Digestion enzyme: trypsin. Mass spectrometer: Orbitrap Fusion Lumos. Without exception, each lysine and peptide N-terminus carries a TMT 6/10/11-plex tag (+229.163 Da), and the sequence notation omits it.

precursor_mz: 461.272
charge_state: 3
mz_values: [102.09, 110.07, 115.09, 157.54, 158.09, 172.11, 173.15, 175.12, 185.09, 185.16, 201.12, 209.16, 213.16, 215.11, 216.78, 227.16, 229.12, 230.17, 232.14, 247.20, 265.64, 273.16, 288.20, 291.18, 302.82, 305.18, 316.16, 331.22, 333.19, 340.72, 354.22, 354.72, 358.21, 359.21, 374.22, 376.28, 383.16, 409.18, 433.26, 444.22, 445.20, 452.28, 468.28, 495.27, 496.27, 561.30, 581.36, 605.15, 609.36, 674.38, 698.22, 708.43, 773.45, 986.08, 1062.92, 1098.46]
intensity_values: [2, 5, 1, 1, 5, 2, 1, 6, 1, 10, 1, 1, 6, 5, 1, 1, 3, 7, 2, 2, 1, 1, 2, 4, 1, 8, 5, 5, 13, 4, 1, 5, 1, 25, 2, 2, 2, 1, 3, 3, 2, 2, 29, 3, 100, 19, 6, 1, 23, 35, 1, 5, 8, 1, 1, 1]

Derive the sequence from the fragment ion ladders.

Neutral precursor mass: 1380.794 Da, from m/z 461.272 at charge 3+.

The y ions, taken from the C-terminus, build up from water plus a proton (19.018):
y1 175.12: +156.10 = R
y2 232.14: +57.02 = G
y3 333.19: +101.05 = T
y5 561.30: +228.11 = a gap that may be D + L/I, or E + V, or M + P (this step gives no order)
y6 674.38: +113.08 = L/I
y7 773.45: +99.07 = V
Remaining mass between the last y ion and MH+: 608.35 = an unread stretch

b series, N-terminal end first, starting from the mass of a proton (1.007):
b1 359.21: +358.20 = E with the terminal +229.16
b2 496.27: +137.06 = H
b3 609.36: +113.09 = L/I
b4 708.43: +99.07 = V

Partial sequence: EHLVL(228.11 Da)TGR. Mass does not tell L from I, so L stands for either.

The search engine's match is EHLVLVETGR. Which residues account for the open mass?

- VE: calculated 228.111, observed 228.11
Calculated mass 1380.793 Da; observed 1380.794 Da.

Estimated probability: 0.99
Peak identities: [(110.07, "immonium H"), (158.09, "y1-NH3"), (175.12, "y1"), (185.16, "internal LV-CO"), (201.12, "internal VE-CO"), (213.16, "internal LV"), (215.11, "y2-NH3"), (229.12, "internal VE"), (230.17, "tag ion"), (232.14, "y2"), (305.18, "b3 2+"), (316.16, "y3-NH3"), (331.22, "a1"), (333.19, "y3"), (354.72, "b4 2+"), (359.21, "b1"), (444.22, "y4-H2O"), (445.20, "y4-NH3"), (468.28, "a2"), (496.27, "b2"), (561.30, "y5"), (581.36, "a3"), (609.36, "b3"), (674.38, "y6"), (708.43, "b4"), (773.45, "y7")]